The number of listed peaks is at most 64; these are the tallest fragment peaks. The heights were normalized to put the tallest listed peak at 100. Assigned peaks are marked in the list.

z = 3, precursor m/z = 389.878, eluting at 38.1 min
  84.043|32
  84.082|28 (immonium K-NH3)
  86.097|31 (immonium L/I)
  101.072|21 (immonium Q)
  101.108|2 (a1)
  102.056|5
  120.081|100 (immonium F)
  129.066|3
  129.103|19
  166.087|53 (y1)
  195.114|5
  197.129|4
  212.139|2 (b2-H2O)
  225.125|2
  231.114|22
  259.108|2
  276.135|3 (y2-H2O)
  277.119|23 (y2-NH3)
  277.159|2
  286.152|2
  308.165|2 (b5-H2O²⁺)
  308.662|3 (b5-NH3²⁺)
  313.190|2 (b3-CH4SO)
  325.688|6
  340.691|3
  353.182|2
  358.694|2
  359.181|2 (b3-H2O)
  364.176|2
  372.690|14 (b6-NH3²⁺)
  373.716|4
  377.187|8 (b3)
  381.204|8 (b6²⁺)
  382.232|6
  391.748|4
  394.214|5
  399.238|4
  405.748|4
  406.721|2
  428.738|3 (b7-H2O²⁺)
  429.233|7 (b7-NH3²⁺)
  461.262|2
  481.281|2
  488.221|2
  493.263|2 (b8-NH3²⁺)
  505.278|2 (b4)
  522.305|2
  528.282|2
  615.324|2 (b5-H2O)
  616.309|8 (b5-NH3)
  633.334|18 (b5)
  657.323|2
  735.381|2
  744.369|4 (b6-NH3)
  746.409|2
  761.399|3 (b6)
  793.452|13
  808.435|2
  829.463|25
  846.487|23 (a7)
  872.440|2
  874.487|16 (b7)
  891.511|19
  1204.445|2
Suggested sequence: KTM[Oxidation]KQQLQF, very strong, 99%
Modifications: oxidation on M3 | Formula: C51H86N14O15S | Monoisotopic mass: 1166.6118 Da | Explained intensity: 64% | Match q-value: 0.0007 | Source protein: WD repeat-containing protein 91 (WDR91, A4D1P6) | Location: 548-556

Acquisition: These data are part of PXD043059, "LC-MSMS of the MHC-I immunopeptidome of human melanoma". Biological source: Homo sapiens. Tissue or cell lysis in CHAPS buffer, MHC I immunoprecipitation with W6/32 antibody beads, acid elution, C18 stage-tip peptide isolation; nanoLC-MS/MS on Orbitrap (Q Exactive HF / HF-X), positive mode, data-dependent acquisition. Experimental condition: extract: MHC class I immunoprecipitated peptides. The peptides under study were measured in the absence of a protease digestion step.